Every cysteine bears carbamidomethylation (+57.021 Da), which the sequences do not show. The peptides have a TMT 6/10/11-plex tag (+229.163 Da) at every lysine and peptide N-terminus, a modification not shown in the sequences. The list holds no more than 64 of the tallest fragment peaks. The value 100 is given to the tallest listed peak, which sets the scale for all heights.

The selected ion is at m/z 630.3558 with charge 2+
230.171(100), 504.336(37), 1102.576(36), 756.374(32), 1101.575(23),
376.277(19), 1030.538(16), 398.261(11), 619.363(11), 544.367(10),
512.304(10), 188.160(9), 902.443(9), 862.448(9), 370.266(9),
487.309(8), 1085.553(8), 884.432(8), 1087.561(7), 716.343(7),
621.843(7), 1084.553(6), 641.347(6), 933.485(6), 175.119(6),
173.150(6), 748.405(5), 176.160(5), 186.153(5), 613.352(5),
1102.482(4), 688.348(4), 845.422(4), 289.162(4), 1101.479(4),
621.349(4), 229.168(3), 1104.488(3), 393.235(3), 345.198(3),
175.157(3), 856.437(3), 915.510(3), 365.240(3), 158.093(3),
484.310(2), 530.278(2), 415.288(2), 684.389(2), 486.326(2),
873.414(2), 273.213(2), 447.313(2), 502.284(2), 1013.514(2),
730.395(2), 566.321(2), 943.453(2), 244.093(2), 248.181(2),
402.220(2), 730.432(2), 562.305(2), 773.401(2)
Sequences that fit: {"PANEDQK": 0.99}
Mods: only the fixed ones
Formula: C48[13C]8H92N12[15N]2O18
Mass error: +3.8 ppm
Matched intensity: 57%
Backbone bonds with an ion: 6 of 6
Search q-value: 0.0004
Source protein: 60 kDa heat shock protein, mitochondrial (Hspd1, P63038)
Residues: 456-462
Species: Mus musculus
Order not shown by the fragments: none
Ions assigned:
intact tag 230.17
a2 370.27
y1 376.28
b2 398.26
a3 484.31
y2-H2O 486.33
y2-NH3 487.31
y2 504.34
b3 512.30
a4 613.35
y3 619.36
precursor-H2O^2 621.35
precursor-NH3^2 621.84
b4 641.35
y4-H2O 730.40
y4 748.41
b5 756.37
y5-NH3 845.42
a6 856.44
y5 862.45
b6 884.43
y6 933.49

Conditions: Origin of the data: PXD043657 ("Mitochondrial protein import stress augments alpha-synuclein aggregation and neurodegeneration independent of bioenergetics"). Sample from Mus musculus. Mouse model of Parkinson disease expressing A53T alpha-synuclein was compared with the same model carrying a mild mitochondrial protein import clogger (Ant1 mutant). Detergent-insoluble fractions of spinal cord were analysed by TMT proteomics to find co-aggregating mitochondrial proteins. Experimental condition: material: spinal cord, Triton X-100 insoluble fraction; extract: 0.5% Triton X-100 insoluble fraction. Digestion enzyme: trypsin. Tandem mass spectra were obtained on Orbitrap Fusion Lumos.